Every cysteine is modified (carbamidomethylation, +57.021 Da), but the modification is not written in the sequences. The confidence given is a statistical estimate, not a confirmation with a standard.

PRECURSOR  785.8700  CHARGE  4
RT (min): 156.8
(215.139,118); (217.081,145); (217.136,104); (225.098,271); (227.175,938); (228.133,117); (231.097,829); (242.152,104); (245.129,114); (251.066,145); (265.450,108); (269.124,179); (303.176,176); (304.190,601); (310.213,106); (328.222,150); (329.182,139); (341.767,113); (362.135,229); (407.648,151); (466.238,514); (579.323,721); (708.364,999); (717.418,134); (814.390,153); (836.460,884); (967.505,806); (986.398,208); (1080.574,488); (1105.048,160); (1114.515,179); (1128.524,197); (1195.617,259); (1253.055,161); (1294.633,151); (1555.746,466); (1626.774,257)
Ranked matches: {"LLTEMVMSHSQ[+0.9840]GGAAAGSSEDLMKELYQR": "moderate", "LLTEMVMSHSQGGAAAGSSEDLMKELYQR as its M+1 isotope": "very weak"}
Deamidation and a 13C precursor both add about 1 Da.
Source protein: ADP-ribosylation factor-binding protein GGA1 (GGA1, Q9UJY5)
Organism: Homo sapiens
Peak assignments for the leading candidate: 708.364: y_5, 227.175: b_2, 836.460: y_6, 231.097: internal TE, 967.505: y_7, 579.323: y_4, 466.238: y_3, 1080.574: y_8, 1555.746: y_13, 225.098: internal SH, 1195.617: y_9, 1626.774: y_14, 362.135: internal TEM, 303.176: y_2, 328.222: b_3, 217.081: internal SQ[+0.9840], 215.139: internal LT, 245.129: internal LM, 310.213: b_3-H2O, 217.136: internal LM-CO

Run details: Organism(s): Homo sapiens. Sample details: material: colon mucosa biopsy (sigmoid); clinical group: ulcerative colitis (non-inflamed tissue); method: nanoLC C18, Q Exactive Plus, positive DDA, label-free. The digesting enzyme was trypsin. Note that fragmentation was by HCD.